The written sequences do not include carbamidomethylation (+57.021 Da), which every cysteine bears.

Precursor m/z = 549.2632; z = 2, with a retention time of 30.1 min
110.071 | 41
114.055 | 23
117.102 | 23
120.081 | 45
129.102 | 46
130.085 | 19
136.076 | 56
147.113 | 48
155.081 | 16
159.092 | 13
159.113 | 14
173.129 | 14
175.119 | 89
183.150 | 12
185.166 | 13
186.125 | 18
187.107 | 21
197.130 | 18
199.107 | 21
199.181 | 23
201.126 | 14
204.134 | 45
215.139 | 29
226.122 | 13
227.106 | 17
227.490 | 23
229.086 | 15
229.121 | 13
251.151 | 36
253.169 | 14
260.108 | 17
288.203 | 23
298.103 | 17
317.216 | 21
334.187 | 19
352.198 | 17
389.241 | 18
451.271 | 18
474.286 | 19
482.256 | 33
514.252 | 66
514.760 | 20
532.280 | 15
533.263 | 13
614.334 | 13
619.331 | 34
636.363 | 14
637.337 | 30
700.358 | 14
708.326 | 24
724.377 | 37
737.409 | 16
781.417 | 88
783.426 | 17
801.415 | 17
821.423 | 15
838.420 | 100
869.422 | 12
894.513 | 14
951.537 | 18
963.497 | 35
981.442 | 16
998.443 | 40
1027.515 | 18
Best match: VCNSYWIR, 99%
Mods: only the fixed ones
Chemical formula: C49H72N14O13S
Theoretical neutral mass: 1096.5124 Da
Explained intensity: 28%
Bonds covered: 7 of 7
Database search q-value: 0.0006
Observed mass: 1096.512 Da
Order not fixed by the main ion series: none
Peak assignments:
175.119,y1
288.203,y2
474.286,y3
637.337,y4
724.377,y5
838.420,y6
998.443,y7
260.108,b2
619.331,y4-H2O
981.442,y7-NH3
136.076,imm. Y
159.092,imm. W

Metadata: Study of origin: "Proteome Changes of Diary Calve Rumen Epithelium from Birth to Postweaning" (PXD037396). The sample material stems from Bos taurus. Sample details: strain: Holstein; material: rumen epithelium. The digesting enzyme was trypsin. Recorded with HCD fragmentation (instrument: Q Exactive HF).